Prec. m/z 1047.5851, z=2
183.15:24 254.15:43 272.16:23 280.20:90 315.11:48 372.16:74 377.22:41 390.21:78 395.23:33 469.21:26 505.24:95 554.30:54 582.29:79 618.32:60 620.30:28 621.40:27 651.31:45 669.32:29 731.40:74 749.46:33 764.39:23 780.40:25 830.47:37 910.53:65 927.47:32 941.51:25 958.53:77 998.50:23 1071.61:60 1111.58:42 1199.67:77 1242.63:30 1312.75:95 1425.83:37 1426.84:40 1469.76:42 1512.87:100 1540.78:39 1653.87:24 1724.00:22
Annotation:
390.21,y3 +TNR
505.24,y4 +D
618.32,y5 +I
731.40,y6 +L
830.47,y7 +V
958.53,y8 +Q
1071.61,y9 +L
1199.67,y10 +Q
1312.75,y11 +L
1425.83,y12 +L
1512.87,y13 +S
910.53,y16^2 +PPI
372.16,b3 +[Gln->pyro-Glu]-QYP
469.21,b4 +P
582.29,b5 +I
669.32,b6 +S
941.51,y8-NH3
651.31,b6-H2O
764.39,b7-H2O
554.30,a5
395.23,int. PPIS
621.40,int. PPISLL
1426.84,y12+i
Proposed sequence: [Gln->pyro-Glu]-QYPPISLLQLQVLIDTNR
Probability correct: 0.99
Elemental formula: C96H156N24O28; Theoretical neutral mass: 2093.1521 Da; Mass error: +1.7 ppm; Intensity explained: 68%; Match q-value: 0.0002; Source protein: Large ribosomal subunit protein uL15m (mRpL15, Q8T9L3)
Probable co-eluting peptide: ASLYNAVTLAETQQLANLMLAFYKNNKN [z=3] - b3 272.16, b6 620.30, y6 780.40, y7 927.47, y8 998.50, y9 1111.58, y10 1242.63, y12 1469.76, y13 1540.78, y14 1653.87

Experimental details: The origin of the sample is Drosophila melanogaster. Sample conditions: material: ovary; extract: streptavidin-enriched biotinylated peptides. Digestion enzyme: trypsin. Instrument: Orbitrap Eclipse (fragmentation by HCD).